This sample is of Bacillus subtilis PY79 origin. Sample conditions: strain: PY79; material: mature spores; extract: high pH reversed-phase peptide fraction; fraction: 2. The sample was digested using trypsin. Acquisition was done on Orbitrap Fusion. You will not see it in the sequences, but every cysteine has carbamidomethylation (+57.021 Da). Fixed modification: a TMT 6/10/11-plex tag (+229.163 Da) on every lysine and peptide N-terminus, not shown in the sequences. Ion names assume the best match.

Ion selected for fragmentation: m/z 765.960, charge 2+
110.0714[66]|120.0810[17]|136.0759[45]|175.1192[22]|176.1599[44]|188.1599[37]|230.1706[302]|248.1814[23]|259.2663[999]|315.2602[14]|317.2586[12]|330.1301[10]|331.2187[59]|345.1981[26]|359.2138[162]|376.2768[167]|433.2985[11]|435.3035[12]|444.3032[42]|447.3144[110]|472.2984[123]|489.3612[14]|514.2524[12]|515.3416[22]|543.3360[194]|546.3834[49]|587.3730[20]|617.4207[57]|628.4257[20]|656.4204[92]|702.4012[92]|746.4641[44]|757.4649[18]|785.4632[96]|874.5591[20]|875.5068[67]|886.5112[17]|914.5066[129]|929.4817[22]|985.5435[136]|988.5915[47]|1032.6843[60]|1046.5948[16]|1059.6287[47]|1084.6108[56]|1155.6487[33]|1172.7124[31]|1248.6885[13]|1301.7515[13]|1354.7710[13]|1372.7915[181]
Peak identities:
376.28: y1 +K
447.31: y2 +A
546.38: y3 +V
617.42: y4 +A
746.46: y5 +E
875.51: y6 +E
988.59: y7 +I
1059.63: y8 +A
1172.71: y9 +L
359.21: b1 +E
472.30: b2 +L
543.34: b3 +A
656.42: b4 +I
785.46: b5 +E
914.51: b6 +E
985.54: b7 +A
1084.61: b8 +V
1155.65: b9 +A
331.22: a1
444.30: a2
515.34: a3
628.43: a4
757.46: a5
886.51: a6
330.13: internal-EEA
230.17: cleaved tag
Ranked matches:
1. ELAIEEAVAK (near certain, 99%)
Modifications: only the fixed ones
Chemical formula: C63[13C]8H121N13[15N]2O21
Matched intensity: 54%
Bonds covered: 9 of 9
Source protein: Uncharacterized protein YpbS (ypbS, P54160)
Organism: Bacillus subtilis
Precursor neutral mass: 1529.905 Da